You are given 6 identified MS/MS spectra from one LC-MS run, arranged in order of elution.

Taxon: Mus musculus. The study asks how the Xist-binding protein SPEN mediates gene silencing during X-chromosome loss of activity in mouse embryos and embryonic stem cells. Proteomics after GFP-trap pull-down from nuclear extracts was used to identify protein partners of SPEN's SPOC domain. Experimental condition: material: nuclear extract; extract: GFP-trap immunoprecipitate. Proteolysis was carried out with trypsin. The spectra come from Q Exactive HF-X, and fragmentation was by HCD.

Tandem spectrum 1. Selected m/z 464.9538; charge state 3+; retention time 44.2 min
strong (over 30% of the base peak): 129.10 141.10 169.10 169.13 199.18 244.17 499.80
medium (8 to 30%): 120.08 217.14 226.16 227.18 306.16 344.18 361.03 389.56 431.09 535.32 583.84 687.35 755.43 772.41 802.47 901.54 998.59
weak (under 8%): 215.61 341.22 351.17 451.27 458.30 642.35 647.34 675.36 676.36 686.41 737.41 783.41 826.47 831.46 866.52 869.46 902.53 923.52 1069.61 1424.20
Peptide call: LLPAPVSKETLPK (high)
Mass error: +0.6 ppm
Bonds covered: 7 of 12
Source protein: Origin recognition complex subunit 2 (Orc2, Q60862)
Organism: Mus musculus
Order not shown by the fragments: S7-E9, T10-L11, P12-K13
Peak labels: 129.10 -> y1-H2O; 141.10 -> int. PA-CO; 169.10 -> int. PA; 199.18 -> a2; 226.16 -> y2-H2O; 227.18 -> b2; 244.17 -> y2; 344.18 -> int. ETL; 389.56 -> y11+++; 451.27 -> y8++; 458.30 -> y4; 499.80 -> y9++; 535.32 -> y10++; 583.84 -> y11++; 642.35 -> int. PVSKET; 802.47 -> y7; 901.54 -> y8; 998.59 -> y9

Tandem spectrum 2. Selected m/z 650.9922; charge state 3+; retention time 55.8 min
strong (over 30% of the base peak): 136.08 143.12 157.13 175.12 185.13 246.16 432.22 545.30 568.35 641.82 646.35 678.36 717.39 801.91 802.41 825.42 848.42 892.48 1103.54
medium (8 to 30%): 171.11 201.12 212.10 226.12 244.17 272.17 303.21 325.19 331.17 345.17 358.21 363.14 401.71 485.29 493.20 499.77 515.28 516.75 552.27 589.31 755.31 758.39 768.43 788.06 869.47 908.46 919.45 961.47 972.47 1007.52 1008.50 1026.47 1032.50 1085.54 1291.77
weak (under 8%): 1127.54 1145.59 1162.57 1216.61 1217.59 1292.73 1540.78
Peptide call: ALMESKETAAAMATLGEAR (high)
Mass error: -0.1 ppm
Bonds covered: 10 of 18
Source protein: Lysine-specific demethylase 5B (Kdm5b, Q80Y84)
Organism: Mus musculus
Order not shown by the fragments: A1-L2, M3-A9, G16-E17
Peak labels: 143.12 -> int. LG-CO; 157.13 -> a2; 171.11 -> int. LG; 175.12 -> y1; 185.13 -> b2; 246.16 -> y2; 432.22 -> y4; 516.75 -> b10++; 545.30 -> y5; 552.27 -> b11++; 646.35 -> y6; 717.39 -> y7; 848.42 -> y8; 961.47 -> b9; 1032.50 -> b10; 1085.54 -> b11-H2O; 1103.54 -> b11

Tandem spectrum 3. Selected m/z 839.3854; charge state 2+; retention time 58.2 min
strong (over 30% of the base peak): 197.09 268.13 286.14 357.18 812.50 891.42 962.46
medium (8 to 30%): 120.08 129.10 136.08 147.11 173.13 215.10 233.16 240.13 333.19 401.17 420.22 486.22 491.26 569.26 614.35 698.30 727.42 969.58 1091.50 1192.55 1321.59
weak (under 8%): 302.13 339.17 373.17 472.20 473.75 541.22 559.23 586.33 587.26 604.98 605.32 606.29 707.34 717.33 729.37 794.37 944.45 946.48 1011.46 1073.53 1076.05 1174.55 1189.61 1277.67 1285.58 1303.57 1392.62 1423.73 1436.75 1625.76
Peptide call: [+42.0106]-ATAAETEAPSTDASWK (high)
Mass error: +2.0 ppm
Bonds covered: 14 of 15
Source protein: Protein TASOR (Tasor, Q69ZR9)
Organism: Mus musculus
Order not shown by the fragments: A1-T2
Peak labels: 129.10 -> y1-H2O; 147.11 -> y1; 197.09 -> b2-H2O; 215.10 -> b2; 268.13 -> b3-H2O; 286.14 -> b3; 302.13 -> int. AET; 333.19 -> y2; 339.17 -> b4-H2O; 357.18 -> b4; 373.17 -> int. TAAE; 401.17 -> int. PSTD; 420.22 -> y3; 472.20 -> int. PSTDA; 486.22 -> b5; 491.26 -> y4; 559.23 -> int. PSTDAS; 569.26 -> b6-H2O; 587.26 -> b6; 606.29 -> y5; 698.30 -> b7-H2O; 707.34 -> y6; 794.37 -> y7; 891.42 -> y8; 944.45 -> y9-H2O; 962.46 -> y9; 1091.50 -> y10; 1174.55 -> y11-H2O; 1192.55 -> y11; 1303.57 -> y12-H2O; 1321.59 -> y12; 1392.62 -> y13

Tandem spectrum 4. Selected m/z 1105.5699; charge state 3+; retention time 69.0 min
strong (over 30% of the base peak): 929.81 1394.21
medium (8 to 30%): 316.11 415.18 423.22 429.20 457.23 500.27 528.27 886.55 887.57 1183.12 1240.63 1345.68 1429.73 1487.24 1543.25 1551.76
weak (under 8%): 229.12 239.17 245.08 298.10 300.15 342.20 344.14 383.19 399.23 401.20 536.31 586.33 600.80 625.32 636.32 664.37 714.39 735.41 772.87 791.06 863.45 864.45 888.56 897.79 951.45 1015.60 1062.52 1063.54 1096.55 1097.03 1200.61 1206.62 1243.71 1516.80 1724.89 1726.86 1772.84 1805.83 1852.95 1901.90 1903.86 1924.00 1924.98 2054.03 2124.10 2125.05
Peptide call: IVEDAPPIDLQAEAQHASGEVEEPPRYLLK (high)
Mass error: +1.5 ppm
Bonds covered: 16 of 29
Source protein: DNA-directed RNA polymerase II subunit RPB2 (Polr2b, Q8CFI7)
Organism: Mus musculus
Order not shown by the fragments: I1-V2, P7-I8, L10-Q11, A12-E13, S18-E20, V21-E22, P24-K30
Peak labels: 229.12 -> int. VE; 245.08 -> int. ED; 298.10 -> int. EDA-H2O; 316.11 -> int. EDA; 342.20 -> b3; 344.14 -> int. VED; 415.18 -> int. VEDA; 423.22 -> int. PPID; 457.23 -> b4; 500.27 -> a5; 528.27 -> b5; 536.31 -> int. PPIDL; 625.32 -> b6; 664.37 -> int. PPIDLQ; 864.45 -> b16++; 886.55 -> y7; 1015.60 -> y8; 1062.52 -> y19++; 1183.12 -> y21++; 1240.63 -> y22++; 1243.71 -> y10; 1345.68 -> y24++; 1394.21 -> y25++; 1429.73 -> y26++; 1487.24 -> y27++; 1516.80 -> y13; 1543.25 -> y28-NH3++; 1551.76 -> y28++; 1724.89 -> y15; 1852.95 -> y16; 1924.00 -> y17; 2124.10 -> y19

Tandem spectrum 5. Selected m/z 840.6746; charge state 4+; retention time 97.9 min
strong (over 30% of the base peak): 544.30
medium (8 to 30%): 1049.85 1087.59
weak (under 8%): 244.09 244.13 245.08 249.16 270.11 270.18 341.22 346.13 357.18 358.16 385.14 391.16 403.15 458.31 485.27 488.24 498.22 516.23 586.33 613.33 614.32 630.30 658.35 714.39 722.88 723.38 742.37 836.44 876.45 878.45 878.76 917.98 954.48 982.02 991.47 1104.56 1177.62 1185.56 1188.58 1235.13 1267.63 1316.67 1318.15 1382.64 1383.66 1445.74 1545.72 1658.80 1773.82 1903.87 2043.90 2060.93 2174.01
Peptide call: VLGTEDLYDYIDKYNIELDPRFNDILGR (fairly high)
Mass error: -0.8 ppm
Bonds covered: 13 of 27
Source protein: Casein kinase II subunit alpha (Csnk2a1, Q60737)
Organism: Mus musculus
Order not shown by the fragments: V1-L2, T4-L7, Y10-D12, N15-I16, L18-D19, R21-D24, I25-R28
Peak labels: 244.13 -> int. DK; 245.08 -> int. ED; 270.18 -> b3; 346.13 -> int. TED; 357.18 -> int. NIE; 358.16 -> int. EDL; 403.15 -> int. GTED; 458.31 -> y4; 544.30 -> y9++; 630.30 -> int. PRFND; 658.35 -> y11++; 722.88 -> y12++; 836.44 -> y14++; 917.98 -> y15++; 982.02 -> y16++; 1049.85 -> y26+++; 1087.59 -> y9; 1177.62 -> y19++; 1185.56 -> b20++; 1235.13 -> y20++; 1316.67 -> y21++

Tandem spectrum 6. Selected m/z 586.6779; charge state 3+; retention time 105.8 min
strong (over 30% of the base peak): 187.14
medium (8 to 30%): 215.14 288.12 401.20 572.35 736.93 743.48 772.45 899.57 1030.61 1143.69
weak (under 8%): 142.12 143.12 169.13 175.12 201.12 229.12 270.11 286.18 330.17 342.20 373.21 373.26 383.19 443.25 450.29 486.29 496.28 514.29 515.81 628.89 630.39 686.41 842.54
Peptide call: TLATDILMGVLKEVVR (high)
Mass error: -0.1 ppm
Bonds covered: 12 of 15
Source protein: ATP-dependent RNA helicase DHX15 (Dhx15, O35286)
Organism: Mus musculus
Order not shown by the fragments: T1-L2, K12-E13
Peak labels: 175.12 -> y1; 187.14 -> a2; 201.12 -> int. DI-CO; 215.14 -> b2; 229.12 -> int. DI; 270.11 -> int. ATD-H2O; 286.18 -> b3; 288.12 -> int. ATD; 330.17 -> int. TDI; 342.20 -> int. DIL; 373.26 -> y3; 401.20 -> int. LATD; 443.25 -> int. TDIL; 450.29 -> y8++; 515.81 -> y9++; 572.35 -> y10++; 628.89 -> y11++; 630.39 -> y5; 686.41 -> y12++; 736.93 -> y13++; 743.48 -> y6; 772.45 -> y14++; 842.54 -> y7; 899.57 -> y8; 1030.61 -> y9; 1143.69 -> y10